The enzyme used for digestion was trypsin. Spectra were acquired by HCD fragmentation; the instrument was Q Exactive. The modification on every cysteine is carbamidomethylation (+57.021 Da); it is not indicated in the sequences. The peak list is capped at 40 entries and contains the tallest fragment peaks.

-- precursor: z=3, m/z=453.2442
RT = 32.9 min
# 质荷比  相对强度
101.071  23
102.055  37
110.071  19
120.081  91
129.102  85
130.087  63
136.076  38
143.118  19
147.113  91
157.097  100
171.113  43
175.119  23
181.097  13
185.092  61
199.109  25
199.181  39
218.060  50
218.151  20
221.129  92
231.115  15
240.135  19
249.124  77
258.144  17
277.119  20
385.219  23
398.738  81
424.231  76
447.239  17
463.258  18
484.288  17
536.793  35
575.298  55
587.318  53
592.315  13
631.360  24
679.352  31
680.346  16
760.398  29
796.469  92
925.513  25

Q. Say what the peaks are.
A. 147.113 (y_1 +K), 218.151 (y_2 +A), 796.469 (y_7), 398.738 (y_7++), 925.513 (y_8 +E), 463.258 (y_8++), 536.793 (y_9++ +F), 587.318 (y_10++ +T), 424.231 (y_11+++ +P), 185.092 (b_2 +SP), 129.102 (y_1-H2O), 130.087 (y_1-NH3), 157.097 (a_2), 258.144 (a_3), 447.239 (precursor-H2O+++), 143.118 (internal VA-CO), 171.113 (internal VA), 181.097 (internal PT-H2O), 199.109 (internal PT), 221.129 (internal TF-CO), 231.115 (internal TF-H2O), 249.124 (internal TF), 277.119 (internal FE), 102.055 (imm E), 120.081 (imm F)

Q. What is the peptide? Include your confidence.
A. SPTFEPERPVAK (99%)